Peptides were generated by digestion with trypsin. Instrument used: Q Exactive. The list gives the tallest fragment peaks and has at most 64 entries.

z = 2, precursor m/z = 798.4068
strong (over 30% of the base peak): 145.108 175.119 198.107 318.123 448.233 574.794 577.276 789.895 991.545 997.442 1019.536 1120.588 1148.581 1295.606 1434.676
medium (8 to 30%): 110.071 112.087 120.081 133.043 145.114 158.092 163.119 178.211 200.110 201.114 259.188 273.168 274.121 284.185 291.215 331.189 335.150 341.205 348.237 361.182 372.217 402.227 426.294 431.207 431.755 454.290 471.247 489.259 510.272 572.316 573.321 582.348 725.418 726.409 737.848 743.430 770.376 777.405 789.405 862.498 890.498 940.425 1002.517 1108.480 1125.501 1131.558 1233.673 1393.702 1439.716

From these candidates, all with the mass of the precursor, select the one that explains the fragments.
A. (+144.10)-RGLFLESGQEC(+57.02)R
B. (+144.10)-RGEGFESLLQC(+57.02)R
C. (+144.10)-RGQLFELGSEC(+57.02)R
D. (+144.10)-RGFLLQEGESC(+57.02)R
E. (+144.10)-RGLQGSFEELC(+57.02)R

The answer is (+144.10)-RGLQGSFEELC(+57.02)R, option E. The b and y ion matches total 4 for A, 3 for B, 4 for C, 3 for D and 15 for E.

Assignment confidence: high, 99%
Fragment ions: 112.087 -> R-NH3 immonium; 120.081 -> F immonium; 133.043 -> C(cam) immonium; 145.108 -> whole tag; 158.092 -> y1-NH3; 175.119 -> y1; 274.121 -> int(LC(+57.02)); 318.123 -> y2-NH3; 335.150 -> y2; 341.205 -> b2-NH3; 372.217 -> b6++; 431.207 -> y3-NH3; 448.233 -> y3; 454.290 -> b3-NH3; 510.272 -> b8++; 574.794 -> b9++; 577.276 -> y4; 582.348 -> b4-NH3; 725.418 -> b6-H2O; 726.409 -> b6-NH3; 743.430 -> b6; 789.405 -> prec-H2O++; 789.895 -> prec-NH3++; 862.498 -> a7; 890.498 -> b7; 940.425 -> y7; 991.545 -> a8; 997.442 -> y8; 1002.517 -> b8-NH3; 1019.536 -> b8; 1108.480 -> y9-NH3; 1120.588 -> a9; 1125.501 -> y9; 1131.558 -> b9-NH3; 1148.581 -> b9; 1295.606 -> y11